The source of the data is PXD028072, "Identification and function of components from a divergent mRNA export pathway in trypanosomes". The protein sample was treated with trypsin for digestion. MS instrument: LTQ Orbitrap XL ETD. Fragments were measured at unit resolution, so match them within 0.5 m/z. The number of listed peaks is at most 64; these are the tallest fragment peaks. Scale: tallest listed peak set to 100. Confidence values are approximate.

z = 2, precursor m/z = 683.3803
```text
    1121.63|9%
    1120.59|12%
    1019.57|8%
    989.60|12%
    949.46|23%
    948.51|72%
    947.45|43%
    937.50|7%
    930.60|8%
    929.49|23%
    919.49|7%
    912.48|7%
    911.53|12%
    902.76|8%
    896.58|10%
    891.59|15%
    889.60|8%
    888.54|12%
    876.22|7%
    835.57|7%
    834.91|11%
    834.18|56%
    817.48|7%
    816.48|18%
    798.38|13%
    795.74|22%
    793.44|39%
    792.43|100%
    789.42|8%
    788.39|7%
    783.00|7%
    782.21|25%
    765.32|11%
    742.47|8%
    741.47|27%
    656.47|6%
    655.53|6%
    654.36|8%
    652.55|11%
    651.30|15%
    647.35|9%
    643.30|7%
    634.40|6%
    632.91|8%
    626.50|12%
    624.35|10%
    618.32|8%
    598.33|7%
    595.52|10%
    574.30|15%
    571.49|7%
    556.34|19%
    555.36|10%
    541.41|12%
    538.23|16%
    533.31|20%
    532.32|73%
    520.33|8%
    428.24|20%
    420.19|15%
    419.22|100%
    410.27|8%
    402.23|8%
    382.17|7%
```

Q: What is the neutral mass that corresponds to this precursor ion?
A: By the relation M = (m/z − 1.00728) × 2, M is 1364.746 Da.

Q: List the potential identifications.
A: ASSTAGVLFLPFR
Conf.: 99%
Alternatives: none in contention

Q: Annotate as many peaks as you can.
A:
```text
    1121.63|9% y10 13C
    1120.59|12% y10
    1019.57|8% y9
    989.60|12% ?
    949.46|23% y8 13C
    948.51|72% y8
    947.45|43% b10
    937.50|7% ?
    930.60|8% b10-H2O 13C
    929.49|23% b10-H2O
    919.49|7% a10
    912.48|7% ?
    911.53|12% ?
    902.76|8% ?
    896.58|10% ?
    891.59|15% y7
    889.60|8% ?
    888.54|12% ?
    876.22|7% ?
    835.57|7% ?
    834.91|11% ?
    834.18|56% ?
    817.48|7% b9-H2O 13C
    816.48|18% b9-H2O
    798.38|13% ?
    795.74|22% ?
    793.44|39% y6 13C
    792.43|100% y6
    789.42|8% ?
    788.39|7% ?
    783.00|7% ?
    782.21|25% ?
    765.32|11% ?
    742.47|8% ?
    741.47|27% ?
    656.47|6% ?
    655.53|6% ?
    654.36|8% ?
    652.55|11% ?
    651.30|15% ?
    647.35|9% ?
    643.30|7% ?
    634.40|6% ?
    632.91|8% ?
    626.50|12% ?
    624.35|10% ?
    618.32|8% ?
    598.33|7% ?
    595.52|10% ?
    574.30|15% b7
    571.49|7% ?
    556.34|19% ?
    555.36|10% ?
    541.41|12% ?
    538.23|16% ?
    533.31|20% y4 13C
    532.32|73% y4
    520.33|8% ?
    428.24|20% ?
    420.19|15% y3 13C
    419.22|100% y3
    410.27|8% ?
    402.23|8% y3-NH3
    382.17|7% ?
```